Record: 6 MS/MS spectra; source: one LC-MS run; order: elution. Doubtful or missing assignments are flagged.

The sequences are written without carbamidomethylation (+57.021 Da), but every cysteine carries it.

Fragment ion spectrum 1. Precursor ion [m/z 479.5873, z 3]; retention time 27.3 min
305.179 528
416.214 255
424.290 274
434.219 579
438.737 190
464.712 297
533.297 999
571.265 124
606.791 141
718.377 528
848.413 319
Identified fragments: y(3) +GTK = 305.18, y(4) +E = 434.22, y(5) +V = 533.30, y(7) +EW = 848.41, b(6) = 718.38, y(4)-H2O = 416.21, b(4)-H2O = 424.29
Call: KVLTM[Oxidation]EWVEGTK, probability 90%
Bond coverage: 5 of 11

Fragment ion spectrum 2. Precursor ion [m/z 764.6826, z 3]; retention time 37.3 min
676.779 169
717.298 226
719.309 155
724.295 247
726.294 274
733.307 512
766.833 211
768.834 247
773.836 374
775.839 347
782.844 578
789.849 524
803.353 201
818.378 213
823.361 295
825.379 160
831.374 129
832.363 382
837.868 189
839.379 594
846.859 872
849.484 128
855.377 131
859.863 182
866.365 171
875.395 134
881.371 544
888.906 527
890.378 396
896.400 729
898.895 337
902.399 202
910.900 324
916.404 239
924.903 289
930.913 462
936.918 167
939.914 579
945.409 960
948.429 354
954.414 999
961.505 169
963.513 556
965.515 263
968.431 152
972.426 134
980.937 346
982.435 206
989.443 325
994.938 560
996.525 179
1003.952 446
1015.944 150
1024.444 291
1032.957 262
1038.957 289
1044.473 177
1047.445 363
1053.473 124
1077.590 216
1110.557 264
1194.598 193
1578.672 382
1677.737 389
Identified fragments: none made
Call: no confident match

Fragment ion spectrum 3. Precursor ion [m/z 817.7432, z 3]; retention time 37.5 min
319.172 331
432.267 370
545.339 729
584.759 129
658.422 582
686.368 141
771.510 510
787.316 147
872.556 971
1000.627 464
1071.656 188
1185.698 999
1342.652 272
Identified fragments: y(3) +SGR = 319.17, y(5) +LL = 545.34, y(6) +I = 658.42, y(7) +L = 771.51, y(8) +T = 872.56, y(9) +Q = 1000.63, y(10) +A = 1071.66, y(11) +N = 1185.70, b(9)-NH3 = 787.32
Call: SASASANSQM[Oxidation]DTVNAQTLILLSGR, probability 90%
Bond coverage: 8 of 23

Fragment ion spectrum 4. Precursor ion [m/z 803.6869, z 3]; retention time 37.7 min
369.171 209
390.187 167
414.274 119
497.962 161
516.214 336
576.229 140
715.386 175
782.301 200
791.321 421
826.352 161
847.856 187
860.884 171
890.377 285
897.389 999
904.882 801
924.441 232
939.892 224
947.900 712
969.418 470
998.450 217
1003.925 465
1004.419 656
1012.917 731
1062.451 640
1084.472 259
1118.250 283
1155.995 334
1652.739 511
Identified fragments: none made
Call: not identified

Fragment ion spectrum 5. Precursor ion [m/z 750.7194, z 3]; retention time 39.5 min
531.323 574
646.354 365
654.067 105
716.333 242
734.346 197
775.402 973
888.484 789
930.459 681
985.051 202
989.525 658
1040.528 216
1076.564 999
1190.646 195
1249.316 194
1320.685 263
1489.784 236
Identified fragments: y(5) = 531.32, y(6) +D = 646.35, y(7) +E = 775.40, y(8) +L = 888.48, y(9) +T = 989.53, y(10) +S = 1076.56, y(12) +ML = 1320.69, b(7) = 734.35, b(9) +PV = 930.46, b(7)-H2O = 716.33
Call: LLM[Oxidation]DGTSPVMLSTLEDGTVVR, probability 90%
Bond coverage: 8 of 20

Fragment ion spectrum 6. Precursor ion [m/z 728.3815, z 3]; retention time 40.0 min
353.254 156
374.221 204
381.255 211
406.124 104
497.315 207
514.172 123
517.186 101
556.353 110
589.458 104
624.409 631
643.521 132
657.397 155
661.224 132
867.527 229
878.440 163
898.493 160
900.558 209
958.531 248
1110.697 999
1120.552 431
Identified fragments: y(6) = 624.41, y(8) +YL = 900.56, y(10) +PL = 1110.70, b(6) = 661.22, b(5)-H2O = 514.17
Call: EESEGEVANQPLYLPGLIPK, probability 60%

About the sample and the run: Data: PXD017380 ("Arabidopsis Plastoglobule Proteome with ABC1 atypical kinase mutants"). Sample origin: Arabidopsis thaliana. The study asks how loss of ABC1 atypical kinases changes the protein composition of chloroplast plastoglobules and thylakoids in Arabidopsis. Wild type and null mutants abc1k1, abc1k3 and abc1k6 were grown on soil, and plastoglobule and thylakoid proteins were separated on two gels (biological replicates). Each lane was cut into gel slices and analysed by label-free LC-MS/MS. Proteins were subjected to digestion with trypsin. The mass spectrometer used for acquisition was Q Exactive.